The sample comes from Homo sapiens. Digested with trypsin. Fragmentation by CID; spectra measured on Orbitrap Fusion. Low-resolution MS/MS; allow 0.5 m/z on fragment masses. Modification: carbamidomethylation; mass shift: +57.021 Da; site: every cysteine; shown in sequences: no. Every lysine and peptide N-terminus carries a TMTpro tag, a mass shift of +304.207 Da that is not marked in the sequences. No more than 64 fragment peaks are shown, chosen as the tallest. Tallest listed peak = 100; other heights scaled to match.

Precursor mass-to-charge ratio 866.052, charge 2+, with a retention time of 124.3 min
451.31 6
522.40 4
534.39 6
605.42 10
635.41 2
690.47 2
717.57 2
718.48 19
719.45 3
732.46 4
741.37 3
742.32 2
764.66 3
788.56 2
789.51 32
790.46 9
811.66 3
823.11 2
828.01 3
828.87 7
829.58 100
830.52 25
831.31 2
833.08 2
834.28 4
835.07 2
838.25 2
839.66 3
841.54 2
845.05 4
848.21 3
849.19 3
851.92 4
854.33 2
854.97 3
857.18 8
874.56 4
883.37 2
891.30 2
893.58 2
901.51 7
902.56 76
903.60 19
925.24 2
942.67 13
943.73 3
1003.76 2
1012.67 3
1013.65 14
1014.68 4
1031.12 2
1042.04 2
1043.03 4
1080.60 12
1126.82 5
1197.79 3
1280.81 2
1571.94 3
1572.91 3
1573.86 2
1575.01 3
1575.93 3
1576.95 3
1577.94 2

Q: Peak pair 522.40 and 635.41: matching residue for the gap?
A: Spacing 113.01 -> leucine or isoleucine (L/I), residue mass 113.08.

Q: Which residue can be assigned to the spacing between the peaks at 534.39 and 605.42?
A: The peaks are 71.03 apart, matching alanine (A) with residue mass 71.04.

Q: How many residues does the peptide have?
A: 12 residues long.

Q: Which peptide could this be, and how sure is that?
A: SAAAIALPPIAK
Confidence in the match: secure, 99%

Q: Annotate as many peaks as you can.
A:
| m/z | ion |
|---|---|
| 451.31 | y1 |
| 522.40 | y2 |
| 635.41 | y3 |
| 732.46 | y4 |
| 829.58 | y5 |
| 942.67 | y6 |
| 1013.65 | y7 |
| 1126.82 | y8 |
| 1197.79 | y9 |
| 534.39 | b3 |
| 605.42 | b4 |
| 718.48 | b5 |
| 789.51 | b6 |
| 902.56 | b7 |
| 1280.81 | b11 |
| 811.66 | y5-H2O |
| 690.47 | a5 |
| 874.56 | a7 |
| 857.18 | precursor-H2O++ |
| 719.45 | b5 isotope |
| 790.46 | b6 isotope |
| 830.52 | y5 isotope |
| 903.60 | b7 isotope |
| 943.73 | y6 isotope |
| 1014.68 | y7 isotope |

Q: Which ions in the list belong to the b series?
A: b3, b4, b5, b6, b7 and b11.